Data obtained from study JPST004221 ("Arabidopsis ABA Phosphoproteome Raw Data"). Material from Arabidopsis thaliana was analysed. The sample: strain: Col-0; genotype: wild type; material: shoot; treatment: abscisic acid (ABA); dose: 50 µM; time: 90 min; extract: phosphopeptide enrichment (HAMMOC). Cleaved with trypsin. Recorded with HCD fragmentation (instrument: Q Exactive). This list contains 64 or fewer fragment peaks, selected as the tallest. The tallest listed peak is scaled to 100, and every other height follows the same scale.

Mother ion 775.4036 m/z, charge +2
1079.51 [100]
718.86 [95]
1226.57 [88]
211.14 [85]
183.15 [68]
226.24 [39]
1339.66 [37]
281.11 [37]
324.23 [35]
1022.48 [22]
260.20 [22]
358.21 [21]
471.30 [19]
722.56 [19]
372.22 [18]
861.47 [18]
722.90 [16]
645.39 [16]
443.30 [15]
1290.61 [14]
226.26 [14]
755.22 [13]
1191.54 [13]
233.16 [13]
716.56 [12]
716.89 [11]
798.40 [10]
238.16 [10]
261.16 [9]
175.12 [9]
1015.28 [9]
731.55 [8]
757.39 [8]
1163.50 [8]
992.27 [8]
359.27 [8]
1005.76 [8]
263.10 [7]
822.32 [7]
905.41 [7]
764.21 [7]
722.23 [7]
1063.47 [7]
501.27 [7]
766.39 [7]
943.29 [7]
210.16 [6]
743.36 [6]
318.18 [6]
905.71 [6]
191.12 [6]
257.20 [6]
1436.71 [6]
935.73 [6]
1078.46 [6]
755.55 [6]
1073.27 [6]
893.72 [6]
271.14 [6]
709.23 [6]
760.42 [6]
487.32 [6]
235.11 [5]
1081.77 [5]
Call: unidentified
Measured neutral mass: 1548.793 Da